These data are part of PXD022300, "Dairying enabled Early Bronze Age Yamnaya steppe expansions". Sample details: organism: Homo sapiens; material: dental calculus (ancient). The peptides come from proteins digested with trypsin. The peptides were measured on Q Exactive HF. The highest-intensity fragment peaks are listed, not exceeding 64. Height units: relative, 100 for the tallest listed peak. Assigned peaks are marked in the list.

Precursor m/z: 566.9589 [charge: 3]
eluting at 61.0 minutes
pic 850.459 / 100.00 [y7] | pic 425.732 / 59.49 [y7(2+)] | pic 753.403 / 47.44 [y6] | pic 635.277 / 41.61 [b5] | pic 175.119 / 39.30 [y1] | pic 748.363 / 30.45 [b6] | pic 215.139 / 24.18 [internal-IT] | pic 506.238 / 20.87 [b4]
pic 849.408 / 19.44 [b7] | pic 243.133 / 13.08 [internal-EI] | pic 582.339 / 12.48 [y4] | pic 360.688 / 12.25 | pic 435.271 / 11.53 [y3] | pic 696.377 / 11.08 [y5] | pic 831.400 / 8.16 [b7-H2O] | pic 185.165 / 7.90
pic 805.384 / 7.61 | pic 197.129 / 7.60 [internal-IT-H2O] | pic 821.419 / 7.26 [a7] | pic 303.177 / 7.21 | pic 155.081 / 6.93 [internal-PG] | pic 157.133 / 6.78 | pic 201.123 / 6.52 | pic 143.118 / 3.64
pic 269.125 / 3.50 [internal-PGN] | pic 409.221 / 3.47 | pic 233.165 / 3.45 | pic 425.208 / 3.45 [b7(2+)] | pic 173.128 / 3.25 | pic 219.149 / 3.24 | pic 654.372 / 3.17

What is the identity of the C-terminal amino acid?
R, arginine.

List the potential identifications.
SFRN[Deamidated]EITPGNFIFR
How sure: 95%

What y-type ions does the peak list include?
y1, y3, y4, y5, y6 and y7.